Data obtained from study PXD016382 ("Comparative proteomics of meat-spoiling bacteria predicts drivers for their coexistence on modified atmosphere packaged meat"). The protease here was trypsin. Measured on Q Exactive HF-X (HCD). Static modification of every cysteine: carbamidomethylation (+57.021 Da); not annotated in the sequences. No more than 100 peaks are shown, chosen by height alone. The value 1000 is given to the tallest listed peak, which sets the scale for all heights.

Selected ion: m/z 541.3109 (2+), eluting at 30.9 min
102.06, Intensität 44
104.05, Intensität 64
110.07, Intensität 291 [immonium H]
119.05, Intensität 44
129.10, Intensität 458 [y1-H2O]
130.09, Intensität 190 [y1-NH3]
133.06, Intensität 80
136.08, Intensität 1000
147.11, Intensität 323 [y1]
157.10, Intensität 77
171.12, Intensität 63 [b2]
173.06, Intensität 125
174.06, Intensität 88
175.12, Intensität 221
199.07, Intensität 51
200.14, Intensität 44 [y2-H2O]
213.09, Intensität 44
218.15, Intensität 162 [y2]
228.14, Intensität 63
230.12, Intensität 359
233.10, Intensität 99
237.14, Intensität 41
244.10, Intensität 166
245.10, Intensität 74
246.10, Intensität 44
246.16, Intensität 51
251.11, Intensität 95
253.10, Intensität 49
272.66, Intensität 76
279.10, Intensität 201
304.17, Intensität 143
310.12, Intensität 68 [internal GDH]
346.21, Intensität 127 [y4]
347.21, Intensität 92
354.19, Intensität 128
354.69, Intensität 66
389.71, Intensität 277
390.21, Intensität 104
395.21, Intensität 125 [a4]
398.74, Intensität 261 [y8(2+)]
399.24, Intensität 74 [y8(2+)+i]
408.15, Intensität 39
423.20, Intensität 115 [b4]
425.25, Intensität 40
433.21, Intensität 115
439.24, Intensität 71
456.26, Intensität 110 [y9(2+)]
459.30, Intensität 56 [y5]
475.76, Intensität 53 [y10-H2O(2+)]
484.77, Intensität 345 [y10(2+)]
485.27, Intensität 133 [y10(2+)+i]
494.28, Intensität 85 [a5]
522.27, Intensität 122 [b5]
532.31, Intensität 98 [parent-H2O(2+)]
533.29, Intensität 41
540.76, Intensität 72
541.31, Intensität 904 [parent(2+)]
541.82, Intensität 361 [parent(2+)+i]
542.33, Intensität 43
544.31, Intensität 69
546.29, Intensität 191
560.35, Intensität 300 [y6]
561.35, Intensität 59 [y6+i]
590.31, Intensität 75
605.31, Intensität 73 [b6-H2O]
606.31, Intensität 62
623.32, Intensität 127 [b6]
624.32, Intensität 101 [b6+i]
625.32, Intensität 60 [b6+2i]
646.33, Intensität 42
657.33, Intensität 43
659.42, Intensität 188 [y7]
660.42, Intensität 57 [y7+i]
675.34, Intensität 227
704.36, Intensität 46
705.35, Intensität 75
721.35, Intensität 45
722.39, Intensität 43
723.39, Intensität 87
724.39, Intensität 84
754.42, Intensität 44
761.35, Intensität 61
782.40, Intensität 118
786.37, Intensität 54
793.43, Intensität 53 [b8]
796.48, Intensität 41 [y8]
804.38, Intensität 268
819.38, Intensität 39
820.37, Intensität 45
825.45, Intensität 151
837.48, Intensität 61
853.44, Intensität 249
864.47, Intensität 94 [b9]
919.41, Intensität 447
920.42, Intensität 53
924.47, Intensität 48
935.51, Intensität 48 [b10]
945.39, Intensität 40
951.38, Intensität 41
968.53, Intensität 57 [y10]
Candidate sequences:
1. IGDHVTIGAAK - near certain, 99%
Mods: none | Share of listed intensity explained: 45% | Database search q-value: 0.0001 | Protein match: ATP-dependent Clp protease ATP-binding subunit (RAK27_12115, A0AAW9JXQ5) | Organism: Carnobacterium maltaromaticum | Precursor neutral mass: 1080.607 Da | Stretches of unproven order: none